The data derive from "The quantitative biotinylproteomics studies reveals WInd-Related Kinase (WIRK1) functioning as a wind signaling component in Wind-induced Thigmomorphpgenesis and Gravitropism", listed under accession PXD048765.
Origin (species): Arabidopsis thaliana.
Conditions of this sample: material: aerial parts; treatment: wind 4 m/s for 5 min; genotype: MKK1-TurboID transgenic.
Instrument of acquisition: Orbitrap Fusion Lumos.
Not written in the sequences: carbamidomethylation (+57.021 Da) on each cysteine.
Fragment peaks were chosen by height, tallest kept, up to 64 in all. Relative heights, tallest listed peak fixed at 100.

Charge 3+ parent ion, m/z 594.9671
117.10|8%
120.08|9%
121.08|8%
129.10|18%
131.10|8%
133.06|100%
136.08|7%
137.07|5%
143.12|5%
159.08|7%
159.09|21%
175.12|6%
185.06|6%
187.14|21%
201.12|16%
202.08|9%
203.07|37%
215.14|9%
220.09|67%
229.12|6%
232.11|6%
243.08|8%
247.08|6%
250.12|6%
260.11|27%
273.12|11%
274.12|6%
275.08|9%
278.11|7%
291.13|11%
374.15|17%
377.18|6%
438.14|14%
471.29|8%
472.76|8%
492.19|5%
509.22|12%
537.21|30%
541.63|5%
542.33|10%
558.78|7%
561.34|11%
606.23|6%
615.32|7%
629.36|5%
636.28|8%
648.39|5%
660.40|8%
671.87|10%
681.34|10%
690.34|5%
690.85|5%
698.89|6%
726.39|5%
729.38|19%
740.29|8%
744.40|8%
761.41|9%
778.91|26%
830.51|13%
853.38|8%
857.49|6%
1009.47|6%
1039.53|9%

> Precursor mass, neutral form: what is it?
From (m/z − 1.00728) × 3 we get 1781.879 Da.

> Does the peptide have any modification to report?
No.

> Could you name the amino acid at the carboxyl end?
The residue is asparagine (N).

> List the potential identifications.
1) VCNYVSWIKQTIASN | very strong

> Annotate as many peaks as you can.
133.06: y(1)
220.09: y(2)
203.07: y(2)-NH3
537.21: b(4)
260.11: b(2)
187.14: int(TI-CO)
159.09: immonium W
374.15: b(3)
438.14: int(CNY)
509.22: a(4)
291.13: y(3)
273.12: y(3)-H2O
681.34: b(11)-H2O^2+
761.41: y(7)
215.14: int(TI)
202.08: y(2)-H2O
275.08: int(CN)
471.29: int(IKQT)
636.28: b(5)
278.11: int(NY)
136.08: immonium Y
159.08: int(AS)
377.18: int(NYV)
232.11: a(2)
250.12: int(NY-CO)
274.12: int(SW)
247.08: int(CN-CO)
690.85: b(11)^2+ M+1
690.34: b(11)^2+